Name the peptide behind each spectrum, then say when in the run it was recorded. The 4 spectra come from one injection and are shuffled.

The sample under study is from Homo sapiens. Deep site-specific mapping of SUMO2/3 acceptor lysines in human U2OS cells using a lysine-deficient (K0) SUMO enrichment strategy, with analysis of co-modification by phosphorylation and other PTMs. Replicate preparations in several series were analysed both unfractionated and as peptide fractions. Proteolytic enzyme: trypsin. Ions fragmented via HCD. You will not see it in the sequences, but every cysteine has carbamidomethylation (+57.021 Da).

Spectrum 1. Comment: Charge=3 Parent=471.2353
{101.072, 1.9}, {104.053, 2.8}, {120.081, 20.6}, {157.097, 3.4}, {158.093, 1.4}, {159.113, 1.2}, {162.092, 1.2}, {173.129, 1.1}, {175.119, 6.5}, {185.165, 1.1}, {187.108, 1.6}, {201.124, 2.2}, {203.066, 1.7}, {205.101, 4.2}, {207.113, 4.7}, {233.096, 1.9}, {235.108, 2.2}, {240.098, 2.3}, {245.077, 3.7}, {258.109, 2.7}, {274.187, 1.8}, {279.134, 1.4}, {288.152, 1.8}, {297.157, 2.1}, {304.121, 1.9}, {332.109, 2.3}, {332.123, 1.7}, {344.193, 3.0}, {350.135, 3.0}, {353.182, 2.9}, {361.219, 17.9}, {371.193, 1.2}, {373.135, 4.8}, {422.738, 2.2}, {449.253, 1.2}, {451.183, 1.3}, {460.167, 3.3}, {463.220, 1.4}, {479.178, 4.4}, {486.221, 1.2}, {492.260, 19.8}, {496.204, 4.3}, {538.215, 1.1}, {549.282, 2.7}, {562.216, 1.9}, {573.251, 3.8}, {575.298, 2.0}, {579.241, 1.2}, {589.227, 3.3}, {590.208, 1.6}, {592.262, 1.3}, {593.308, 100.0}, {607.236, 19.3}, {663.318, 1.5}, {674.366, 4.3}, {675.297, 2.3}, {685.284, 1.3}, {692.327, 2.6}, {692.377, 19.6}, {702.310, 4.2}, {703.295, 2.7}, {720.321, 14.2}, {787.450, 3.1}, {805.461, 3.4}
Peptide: FSDEQLVTMSVR
Confidence: very strong
Peak assignments: 101.072 [imm(Q)] | 104.053 [imm(M)] | 120.081 [imm(F)] | 158.093 [y1-17] | 159.113 [internal-SV-28] | 173.129 [internal-VT-28] | 175.119 [y1] | 187.108 [internal-SV] | 201.124 [internal-VT] | 203.066 [internal-SD] | 205.101 [internal-TM-28] | 207.113 [a2] | 233.096 [internal-TM] | 235.108 [b2] | 240.098 [internal-EQ-18] | 245.077 [internal-DE] | 258.109 [internal-EQ] | 274.187 [y2] | 288.152 [y5-18^2] | 297.157 [y5^2] | 332.109 [internal-SDE] | 332.123 [b3-18] | 344.193 [y3-17] | 350.135 [b3] | 353.182 [internal-EQL-18] | 361.219 [y3] | 371.193 [internal-EQL] | 373.135 [internal-DEQ] | 451.183 [a4] | 460.167 [internal-SDEQ] | 479.178 [b4] | 486.221 [internal-DEQL] | 492.260 [y4] | 575.298 [y5-18] | 579.241 [a5] | 589.227 [b5-18] | 590.208 [b5-17] | 593.308 [y5] | 607.236 [b5] | 674.366 [y6-18] | 692.327 [a6] | 692.377 [y6] | 702.310 [b6-18] | 703.295 [b6-17] | 720.321 [b6] | 787.450 [y7-18] | 805.461 [y7]
Retention time: 49.6 min

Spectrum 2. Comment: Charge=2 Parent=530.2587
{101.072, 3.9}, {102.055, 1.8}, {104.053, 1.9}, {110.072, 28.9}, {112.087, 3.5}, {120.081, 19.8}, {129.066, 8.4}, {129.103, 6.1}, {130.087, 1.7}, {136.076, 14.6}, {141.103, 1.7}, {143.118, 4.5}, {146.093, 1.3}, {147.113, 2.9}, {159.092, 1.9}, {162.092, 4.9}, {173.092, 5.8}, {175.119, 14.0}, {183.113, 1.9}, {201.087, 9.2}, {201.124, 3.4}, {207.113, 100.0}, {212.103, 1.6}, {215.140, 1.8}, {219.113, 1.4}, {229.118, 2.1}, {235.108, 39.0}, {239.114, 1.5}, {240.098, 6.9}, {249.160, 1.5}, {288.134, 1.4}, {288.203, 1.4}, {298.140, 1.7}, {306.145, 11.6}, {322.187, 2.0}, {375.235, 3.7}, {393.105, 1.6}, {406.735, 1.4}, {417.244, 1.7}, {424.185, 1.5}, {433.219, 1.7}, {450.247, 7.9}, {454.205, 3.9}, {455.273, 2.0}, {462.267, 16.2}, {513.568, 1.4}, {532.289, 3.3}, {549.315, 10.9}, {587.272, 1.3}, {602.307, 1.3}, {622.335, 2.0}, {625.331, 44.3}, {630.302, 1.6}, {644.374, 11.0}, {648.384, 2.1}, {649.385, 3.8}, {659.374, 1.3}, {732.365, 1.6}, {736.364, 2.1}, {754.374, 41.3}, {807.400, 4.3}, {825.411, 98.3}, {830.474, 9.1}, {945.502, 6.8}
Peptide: SFAEYSSLR
Confidence: very strong
Peak assignments: 102.055 [imm(E)] | 112.087 [imm(R-17)] | 120.081 [imm(F)] | 136.076 [imm(Y)] | 173.092 [internal-AE-28] | 175.119 [y1] | 183.113 [internal-SL-18] | 201.087 [internal-AE] | 201.124 [internal-SL] | 207.113 [a2] | 219.113 [internal-FA] | 235.108 [b2] | 288.134 [b3-18] | 288.203 [y2] | 306.145 [b3] | 375.235 [y3] | 462.267 [y4] | 625.331 [y5] | 736.364 [y6-18] | 754.374 [y6] | 807.400 [y7-18] | 825.411 [y7]
Retention time: 35.0 min

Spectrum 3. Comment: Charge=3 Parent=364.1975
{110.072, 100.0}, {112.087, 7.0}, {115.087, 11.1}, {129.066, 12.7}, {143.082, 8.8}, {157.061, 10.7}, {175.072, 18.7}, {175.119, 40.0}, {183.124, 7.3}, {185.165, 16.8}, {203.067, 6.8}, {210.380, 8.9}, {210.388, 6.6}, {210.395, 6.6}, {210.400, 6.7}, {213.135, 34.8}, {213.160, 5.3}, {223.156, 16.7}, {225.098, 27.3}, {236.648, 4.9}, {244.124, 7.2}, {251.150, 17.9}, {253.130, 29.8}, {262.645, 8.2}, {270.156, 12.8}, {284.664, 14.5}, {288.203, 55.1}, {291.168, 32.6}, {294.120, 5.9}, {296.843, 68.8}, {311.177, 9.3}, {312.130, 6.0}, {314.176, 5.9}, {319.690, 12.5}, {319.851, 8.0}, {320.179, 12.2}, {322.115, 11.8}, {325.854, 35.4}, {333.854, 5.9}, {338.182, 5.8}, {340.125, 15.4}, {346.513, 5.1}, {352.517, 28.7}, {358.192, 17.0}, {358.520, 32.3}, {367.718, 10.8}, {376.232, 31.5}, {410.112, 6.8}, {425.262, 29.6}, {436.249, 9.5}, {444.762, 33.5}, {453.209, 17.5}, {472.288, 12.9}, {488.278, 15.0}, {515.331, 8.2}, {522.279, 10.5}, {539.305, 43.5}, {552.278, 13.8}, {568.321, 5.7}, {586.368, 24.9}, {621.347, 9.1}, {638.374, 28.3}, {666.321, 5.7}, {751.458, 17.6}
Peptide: N[+0.9840]SHLVNHLR
Confidence: very strong
Peak assignments: 110.072 [imm(H)] | 112.087 [imm(R-17)] | 175.072 [a2] | 175.119 [y1] | 185.165 [internal-LV-28] | 203.067 [b2] | 213.135 [y3^2] | 213.160 [internal-LV] | 223.156 [internal-HL-28] | 225.098 [internal-SH] | 251.150 [internal-HL] | 270.156 [y4^2] | 288.203 [y2] | 296.843 [y7^3] | 311.177 [y5-17^2] | 312.130 [a3] | 319.690 [y5^2] | 322.115 [b3-18] | 325.854 [y8^3] | 338.182 [internal-SHL] | 340.125 [b3] | 358.192 [precursor-18^3] | 358.520 [precursor-17^3] | 367.718 [y6-17^2] | 376.232 [y6^2] | 425.262 [y3] | 436.249 [y7-17^2] | 444.762 [y7^2] | 453.209 [b4] | 488.278 [y8^2] | 522.279 [y4-17] | 539.305 [y4] | 552.278 [b5] | 621.347 [y5-17] | 638.374 [y5] | 666.321 [b6] | 751.458 [y6]
Retention time: 16.8 min

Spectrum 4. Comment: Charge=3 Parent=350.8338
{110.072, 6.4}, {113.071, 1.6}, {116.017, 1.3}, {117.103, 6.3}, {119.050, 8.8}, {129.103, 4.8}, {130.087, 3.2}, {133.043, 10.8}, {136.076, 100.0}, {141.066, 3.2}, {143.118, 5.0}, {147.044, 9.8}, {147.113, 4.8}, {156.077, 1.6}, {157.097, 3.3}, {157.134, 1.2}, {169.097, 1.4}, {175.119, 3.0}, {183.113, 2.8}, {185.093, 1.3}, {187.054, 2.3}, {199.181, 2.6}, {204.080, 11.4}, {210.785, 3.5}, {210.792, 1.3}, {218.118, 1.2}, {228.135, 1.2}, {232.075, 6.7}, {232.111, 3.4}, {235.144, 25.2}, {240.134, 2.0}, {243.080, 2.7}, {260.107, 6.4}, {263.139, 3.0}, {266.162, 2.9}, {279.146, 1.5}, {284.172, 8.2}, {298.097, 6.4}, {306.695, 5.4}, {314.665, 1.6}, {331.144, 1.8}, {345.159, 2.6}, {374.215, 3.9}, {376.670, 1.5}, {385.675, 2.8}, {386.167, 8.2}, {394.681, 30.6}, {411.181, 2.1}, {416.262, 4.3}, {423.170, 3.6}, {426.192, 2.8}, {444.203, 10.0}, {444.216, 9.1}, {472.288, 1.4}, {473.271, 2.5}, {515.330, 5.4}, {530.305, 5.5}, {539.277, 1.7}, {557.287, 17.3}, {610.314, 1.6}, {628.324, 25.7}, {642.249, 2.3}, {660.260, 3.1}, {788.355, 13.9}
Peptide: YVCALCHK
Confidence: very strong
Peak assignments: 110.072 [imm(H)] | 129.103 [y1-18] | 130.087 [y1-17] | 133.043 [imm(C(cam))] | 136.076 [imm(Y)] | 147.113 [y1] | 204.080 [internal-CA-28] | 232.075 [internal-CA] | 232.111 [internal-VC-28] | 235.144 [a2] | 260.107 [internal-VC] | 263.139 [b2] | 266.162 [y2-18] | 279.146 [y4^2] | 284.172 [y2] | 298.097 [internal-CH] | 314.665 [y5^2] | 331.144 [internal-VCA] | 345.159 [precursor-17^3] | 386.167 [y6-17^2] | 394.681 [y6^2] | 411.181 [internal-LCH] | 423.170 [b3] | 426.192 [y3-18] | 444.203 [y3] | 444.216 [y7^2] | 539.277 [y4-18] | 557.287 [y4] | 628.324 [y5] | 788.355 [y6]
Retention time: 16.1 min